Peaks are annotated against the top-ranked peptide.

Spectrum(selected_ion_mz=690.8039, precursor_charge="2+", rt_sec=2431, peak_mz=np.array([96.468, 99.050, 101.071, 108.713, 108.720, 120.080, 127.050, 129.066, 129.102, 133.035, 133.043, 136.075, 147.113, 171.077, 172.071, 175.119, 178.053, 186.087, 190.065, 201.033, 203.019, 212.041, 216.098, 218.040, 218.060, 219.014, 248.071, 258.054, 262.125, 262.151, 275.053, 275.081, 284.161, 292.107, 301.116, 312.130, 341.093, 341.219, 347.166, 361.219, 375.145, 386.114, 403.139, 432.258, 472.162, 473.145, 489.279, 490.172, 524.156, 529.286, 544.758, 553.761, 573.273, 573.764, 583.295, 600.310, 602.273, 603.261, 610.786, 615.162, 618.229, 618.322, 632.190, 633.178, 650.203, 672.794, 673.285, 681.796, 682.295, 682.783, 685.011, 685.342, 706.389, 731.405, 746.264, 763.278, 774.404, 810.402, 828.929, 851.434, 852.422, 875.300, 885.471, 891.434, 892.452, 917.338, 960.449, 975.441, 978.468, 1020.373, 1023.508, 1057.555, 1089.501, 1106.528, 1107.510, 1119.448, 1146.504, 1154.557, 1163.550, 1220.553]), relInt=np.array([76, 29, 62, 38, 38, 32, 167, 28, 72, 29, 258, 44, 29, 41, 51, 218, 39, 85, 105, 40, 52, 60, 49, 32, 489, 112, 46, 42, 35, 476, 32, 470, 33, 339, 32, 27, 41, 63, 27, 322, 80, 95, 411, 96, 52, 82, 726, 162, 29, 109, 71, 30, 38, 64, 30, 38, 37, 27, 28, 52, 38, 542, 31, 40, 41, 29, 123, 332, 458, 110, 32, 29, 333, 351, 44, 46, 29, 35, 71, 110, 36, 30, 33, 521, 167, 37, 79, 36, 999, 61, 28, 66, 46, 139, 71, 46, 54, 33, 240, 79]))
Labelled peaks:
m/z 175.119: y1
m/z 262.151: y2
m/z 361.219: y3
m/z 432.258: y4
m/z 489.279: y5
m/z 618.322: y6
m/z 731.405: y7
m/z 891.434: y8
m/z 978.468: y9
m/z 1106.528: y10
m/z 553.761: y10++
m/z 1163.550: y11
m/z 610.786: y12++
m/z 218.060: b2
m/z 275.081: b3
m/z 403.139: b4
m/z 490.172: b5
m/z 650.203: b6
m/z 1119.448: b11
m/z 600.310: y6-H2O
m/z 960.449: y9-H2O
m/z 1089.501: y10-NH3
m/z 544.758: y10-H2O++
m/z 573.273: y11-H2O++
m/z 573.764: y11-NH3++
m/z 602.273: y12-NH3++
m/z 386.114: b4-NH3
m/z 472.162: b5-H2O
m/z 473.145: b5-NH3
m/z 632.190: b6-H2O
m/z 633.178: b6-NH3
m/z 746.264: b7-NH3
m/z 875.300: b8-NH3
m/z 133.043: a1
m/z 190.065: a2
m/z 375.145: a4
m/z 681.796: precursor-H2O++
m/z 682.295: precursor-NH3++
m/z 129.066: internal GA
m/z 186.087: internal GQ
m/z 216.098: internal QS
m/z 248.071: internal SC[Carbamidomethyl]
m/z 101.071: immonium Q
Ranking:
* C[Carbamidomethyl]GGQSC[Carbamidomethyl]LEGAVSR: 99%
Modified residues: carbamidomethylation on C1 and carbamidomethylation on C6
Molecular formula: C52H89N19O21S2
Source protein: Lam-1 (WBGene00098403, A0A2A6CB13)
Taxon: Pristionchus pacificus
Neutral mass: 1379.593 Da
Residues the ladder does not order: none

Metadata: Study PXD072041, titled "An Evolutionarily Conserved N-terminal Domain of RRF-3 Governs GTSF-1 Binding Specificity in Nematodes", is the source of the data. Species in the dataset: Caenorhabditis briggsae and Pristionchus pacificus. Sample details: material: whole animals (gravid adults); genotype: wild type; treatment: IgG control (rabbit IgG); time: adult; extract: immunoprecipitation. Digest: trypsin. Data were collected with HCD fragmentation on Q Exactive Plus.